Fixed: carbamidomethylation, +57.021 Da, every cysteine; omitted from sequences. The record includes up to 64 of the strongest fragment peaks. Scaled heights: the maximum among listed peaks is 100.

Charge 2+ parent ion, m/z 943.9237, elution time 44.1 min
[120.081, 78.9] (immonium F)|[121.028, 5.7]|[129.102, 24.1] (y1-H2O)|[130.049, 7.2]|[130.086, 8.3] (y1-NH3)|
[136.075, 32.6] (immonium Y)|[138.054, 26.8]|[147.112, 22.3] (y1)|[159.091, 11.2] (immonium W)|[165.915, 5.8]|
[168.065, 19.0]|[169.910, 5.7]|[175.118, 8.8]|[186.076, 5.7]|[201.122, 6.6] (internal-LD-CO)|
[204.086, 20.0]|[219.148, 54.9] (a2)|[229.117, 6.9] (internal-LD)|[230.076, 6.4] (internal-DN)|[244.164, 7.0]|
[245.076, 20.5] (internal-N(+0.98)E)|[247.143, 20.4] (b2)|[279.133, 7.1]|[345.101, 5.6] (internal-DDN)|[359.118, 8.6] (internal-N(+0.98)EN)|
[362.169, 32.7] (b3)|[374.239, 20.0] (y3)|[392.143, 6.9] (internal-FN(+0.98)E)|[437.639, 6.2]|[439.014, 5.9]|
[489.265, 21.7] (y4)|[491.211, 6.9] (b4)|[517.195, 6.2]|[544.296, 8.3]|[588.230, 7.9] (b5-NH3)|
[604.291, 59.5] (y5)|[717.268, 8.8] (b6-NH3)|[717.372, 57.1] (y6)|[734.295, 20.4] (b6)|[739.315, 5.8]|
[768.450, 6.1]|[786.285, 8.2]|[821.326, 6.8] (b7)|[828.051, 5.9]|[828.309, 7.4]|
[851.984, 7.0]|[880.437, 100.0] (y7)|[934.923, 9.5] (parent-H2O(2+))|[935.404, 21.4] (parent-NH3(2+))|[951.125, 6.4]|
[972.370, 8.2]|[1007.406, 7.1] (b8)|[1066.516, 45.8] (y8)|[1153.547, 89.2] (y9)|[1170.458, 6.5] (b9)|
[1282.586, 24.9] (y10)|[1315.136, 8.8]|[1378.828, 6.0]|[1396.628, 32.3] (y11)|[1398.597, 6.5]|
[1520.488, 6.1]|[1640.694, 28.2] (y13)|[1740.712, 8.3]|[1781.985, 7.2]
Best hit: VFN(+0.98)ENESWYLDDNIK (0.99)
Calculated mass: 1885.8370 Da; Explained intensity: 79%; Backbone bonds with an ion: 12 of 14; Protein's organism: Homo sapiens

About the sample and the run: Biological source: Homo sapiens. Sample details: material: urine. Method used for fragmentation: HCD.